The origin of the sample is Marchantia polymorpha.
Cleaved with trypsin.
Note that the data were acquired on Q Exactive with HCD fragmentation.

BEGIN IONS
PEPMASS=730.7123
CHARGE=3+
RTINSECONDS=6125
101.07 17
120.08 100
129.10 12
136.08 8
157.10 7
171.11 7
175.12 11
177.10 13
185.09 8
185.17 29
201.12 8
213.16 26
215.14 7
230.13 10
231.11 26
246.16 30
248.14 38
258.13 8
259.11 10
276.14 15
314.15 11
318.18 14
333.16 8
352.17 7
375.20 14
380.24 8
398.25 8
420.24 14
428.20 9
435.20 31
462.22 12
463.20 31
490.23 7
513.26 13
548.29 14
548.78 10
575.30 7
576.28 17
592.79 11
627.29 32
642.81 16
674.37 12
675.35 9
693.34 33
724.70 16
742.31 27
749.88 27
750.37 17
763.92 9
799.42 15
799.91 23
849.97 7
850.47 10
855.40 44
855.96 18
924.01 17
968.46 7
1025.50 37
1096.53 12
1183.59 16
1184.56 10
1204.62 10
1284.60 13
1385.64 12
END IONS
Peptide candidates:
- QFGFIVLTTSAGIIDHDEAR (confidence 99%)
Elemental formula: C98H152N26O31; Error: +1.5 ppm; Matched intensity: 72%; Bond coverage: 17 of 19; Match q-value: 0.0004
Interpreted peaks:
ion	m/z
a1	101.07
immonium F	120.08
int. GI	171.11
y1	175.12
int. IV-28	185.17
int. IV	213.16
int. LT	215.14
y2	246.16
a2	248.14
b2-18	258.13
b2-17	259.11
b2	276.14
y5^2	314.15
int. GFI	318.18
b3	333.16
int. FGF	352.17
y3	375.20
y7^2	428.20
b4-18	462.22
b4-17	463.20
y4	490.23
y9^2	513.26
y10^2	548.78
b5-18	575.30
b5-17	576.28
y5	627.29
y12^2	642.81
b6-18	674.37
b6-17	675.35
y13^2	693.34
p-18^3	724.70
y6	742.31
y14^2	749.88
y15^2	799.42
y15^2 M+1	799.91
y7	855.40
y16^2	855.96
y9	1025.50
y11	1183.59